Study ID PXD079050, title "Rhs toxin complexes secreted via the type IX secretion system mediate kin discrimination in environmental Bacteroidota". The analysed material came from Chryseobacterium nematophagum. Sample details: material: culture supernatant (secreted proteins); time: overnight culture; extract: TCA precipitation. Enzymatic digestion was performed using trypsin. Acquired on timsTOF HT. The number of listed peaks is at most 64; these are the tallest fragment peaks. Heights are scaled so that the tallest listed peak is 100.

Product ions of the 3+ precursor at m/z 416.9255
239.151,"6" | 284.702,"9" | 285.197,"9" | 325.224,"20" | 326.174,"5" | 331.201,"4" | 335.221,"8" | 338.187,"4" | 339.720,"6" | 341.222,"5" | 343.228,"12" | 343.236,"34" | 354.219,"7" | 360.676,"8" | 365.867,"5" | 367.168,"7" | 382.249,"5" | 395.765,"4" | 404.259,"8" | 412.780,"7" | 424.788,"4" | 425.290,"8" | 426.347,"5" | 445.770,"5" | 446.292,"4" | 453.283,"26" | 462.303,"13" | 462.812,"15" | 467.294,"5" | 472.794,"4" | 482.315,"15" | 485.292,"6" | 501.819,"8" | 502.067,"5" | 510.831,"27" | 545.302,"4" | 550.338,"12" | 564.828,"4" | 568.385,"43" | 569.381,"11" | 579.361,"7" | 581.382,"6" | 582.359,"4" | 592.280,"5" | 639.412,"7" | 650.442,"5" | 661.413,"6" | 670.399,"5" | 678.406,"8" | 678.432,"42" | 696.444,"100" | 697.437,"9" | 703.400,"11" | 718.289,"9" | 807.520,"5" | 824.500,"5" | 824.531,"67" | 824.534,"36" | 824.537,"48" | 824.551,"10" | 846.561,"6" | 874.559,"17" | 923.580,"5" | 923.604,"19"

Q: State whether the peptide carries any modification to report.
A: Modifications to report: none.

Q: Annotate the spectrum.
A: 343.236 [y3], 568.385 [y5], 639.412 [y6], 696.444 [y7], 824.534 [y8], 923.604 [y9], 462.303 [y9^2+], 510.831 [y10^2+], 326.174 [b3], 325.224 [y3-H2O], 807.520 [y8-NH3], 404.259 [y8-NH3^2+], 453.283 [internal PVKGA], 550.338 [internal PVKGAP]

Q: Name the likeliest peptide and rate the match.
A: DLPVKGAPKPVK (99%)

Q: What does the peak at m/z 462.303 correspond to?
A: m/z 462.303 is identified as y9^2+, representing the last 9 residues (VKGAPKPVK), charge 2+.

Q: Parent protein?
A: Alkylphosphonate utilization protein (D1632_15260, A0A3M7LA69), residues 65 to 76 (shared; other genes: 1).

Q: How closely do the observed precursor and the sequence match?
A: The theoretical m/z is 416.9273, which gives an error of -4.4 ppm.